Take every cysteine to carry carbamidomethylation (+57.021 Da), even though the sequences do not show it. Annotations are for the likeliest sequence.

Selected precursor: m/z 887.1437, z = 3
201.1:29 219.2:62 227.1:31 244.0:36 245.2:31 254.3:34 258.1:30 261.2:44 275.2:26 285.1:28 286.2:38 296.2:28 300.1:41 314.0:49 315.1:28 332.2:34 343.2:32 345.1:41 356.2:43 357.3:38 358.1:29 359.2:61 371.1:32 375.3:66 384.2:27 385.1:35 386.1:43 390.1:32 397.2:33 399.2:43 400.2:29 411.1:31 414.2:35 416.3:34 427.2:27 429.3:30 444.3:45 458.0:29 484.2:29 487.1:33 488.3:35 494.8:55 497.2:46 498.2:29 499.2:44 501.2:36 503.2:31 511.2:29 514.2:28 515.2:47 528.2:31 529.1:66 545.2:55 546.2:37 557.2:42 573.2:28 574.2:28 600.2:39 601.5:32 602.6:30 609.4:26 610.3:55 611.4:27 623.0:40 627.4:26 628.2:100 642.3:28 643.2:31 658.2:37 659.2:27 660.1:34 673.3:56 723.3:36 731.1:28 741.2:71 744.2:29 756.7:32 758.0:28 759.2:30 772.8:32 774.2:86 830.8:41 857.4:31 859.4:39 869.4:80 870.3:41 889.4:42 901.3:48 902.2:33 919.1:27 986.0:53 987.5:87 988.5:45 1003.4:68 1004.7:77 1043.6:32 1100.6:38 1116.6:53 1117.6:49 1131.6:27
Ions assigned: {"375.3": "y3", "488.3": "y4", "545.2": "y5", "1003.4": "y9", "1116.6": "y10", "987.5": "b9", "601.5": "b11(2+)", "658.2": "y6 or b13(2+)", "1100.6": "b10 or y21(2+)", "988.5": "b9+i"}
Candidate sequences: {"KAM(+15.99)LEDIAVLTGGEVITEDLGLDLK": "near certain"}
Mods: oxidation on M3; Calculated mass: 2658.4038 Da; Precursor mass error: +2.1 ppm; Matched intensity: 13%; Cleavages seen: 7 of 24; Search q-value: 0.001; From protein: Chaperonin GroEL (groEL, P28598); Protein positions: 284-308; Protein's organism: Bacillus subtilis

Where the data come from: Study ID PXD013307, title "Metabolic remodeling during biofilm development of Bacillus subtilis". The analysed material came from Bacillus subtilis subsp. subtilis NCIB 3610 = ATCC 6051 = DSM 10. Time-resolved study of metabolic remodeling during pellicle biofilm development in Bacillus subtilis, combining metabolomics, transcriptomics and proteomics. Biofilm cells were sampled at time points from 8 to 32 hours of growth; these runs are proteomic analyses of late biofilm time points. Peptides were generated by digestion with trypsin. Spectra were acquired by HCD fragmentation. Fragment m/z values are accurate only to about 0.5.